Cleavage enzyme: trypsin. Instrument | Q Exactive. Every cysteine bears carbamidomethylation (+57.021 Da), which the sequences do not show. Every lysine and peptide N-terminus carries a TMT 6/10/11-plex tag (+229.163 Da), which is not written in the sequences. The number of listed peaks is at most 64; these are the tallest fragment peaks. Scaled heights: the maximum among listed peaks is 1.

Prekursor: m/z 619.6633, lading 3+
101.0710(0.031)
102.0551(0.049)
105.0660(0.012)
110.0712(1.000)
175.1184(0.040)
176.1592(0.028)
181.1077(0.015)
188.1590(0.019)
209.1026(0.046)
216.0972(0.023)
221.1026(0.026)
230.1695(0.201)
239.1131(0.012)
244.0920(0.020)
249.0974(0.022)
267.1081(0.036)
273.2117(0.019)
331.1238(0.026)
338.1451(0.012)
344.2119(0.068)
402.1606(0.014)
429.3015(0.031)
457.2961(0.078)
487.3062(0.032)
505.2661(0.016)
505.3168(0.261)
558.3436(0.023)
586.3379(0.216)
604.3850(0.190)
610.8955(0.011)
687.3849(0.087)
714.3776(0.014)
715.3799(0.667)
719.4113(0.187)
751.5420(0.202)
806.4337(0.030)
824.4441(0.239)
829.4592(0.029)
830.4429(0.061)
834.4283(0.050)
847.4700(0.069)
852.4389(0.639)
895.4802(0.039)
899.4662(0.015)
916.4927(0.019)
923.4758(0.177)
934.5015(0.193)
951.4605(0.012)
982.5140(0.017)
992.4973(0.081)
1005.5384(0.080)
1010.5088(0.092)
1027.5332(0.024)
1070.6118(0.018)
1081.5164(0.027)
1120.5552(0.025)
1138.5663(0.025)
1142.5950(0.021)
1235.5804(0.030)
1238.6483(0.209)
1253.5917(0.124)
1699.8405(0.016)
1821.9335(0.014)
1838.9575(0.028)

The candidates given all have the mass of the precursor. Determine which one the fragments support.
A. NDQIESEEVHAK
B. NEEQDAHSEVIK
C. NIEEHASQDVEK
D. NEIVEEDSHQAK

It is C, NIEEHASQDVEK. Counting the matched b and y ions gives 1 for A, 1 for B, 16 for C and 2 for D.

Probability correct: 0.99
Peak annotations: 101.0710 = Q immonium | 102.0551 = E immonium | 110.0712 = H immonium | 181.1077 = internal HA-28 | 209.1026 = internal HA | 216.0972 = internal SQ | 230.1695 = intact tag | 239.1131 = internal EH-28 | 244.0920 = internal QD | 249.0974 = internal EH-18 | 267.1081 = internal EH | 331.1238 = internal SQD | 338.1451 = internal EHA | 344.2119 = b1 | 402.1606 = internal ASQD | 429.3015 = a2 | 457.2961 = b2 | 487.3062 = y2-18 | 505.3168 = y2 | 558.3436 = a3 | 586.3379 = b3 | 604.3850 = y3 | 687.3849 = a4 | 715.3799 = b4 | 719.4113 = y4 | 824.4441 = a5 | 829.4592 = y5-18 | 830.4429 = y5-17 | 834.4283 = b5-18 | 847.4700 = y5 | 852.4389 = b5 | 895.4802 = a6 | 916.4927 = y6-18 | 923.4758 = b6 | 934.5015 = y6 | 982.5140 = a7 | 992.4973 = b7-18 | 1005.5384 = y7 | 1010.5088 = b7 | 1120.5552 = b8-18 | 1138.5663 = b8 | 1142.5950 = y8 | 1235.5804 = b9-18 | 1253.5917 = b9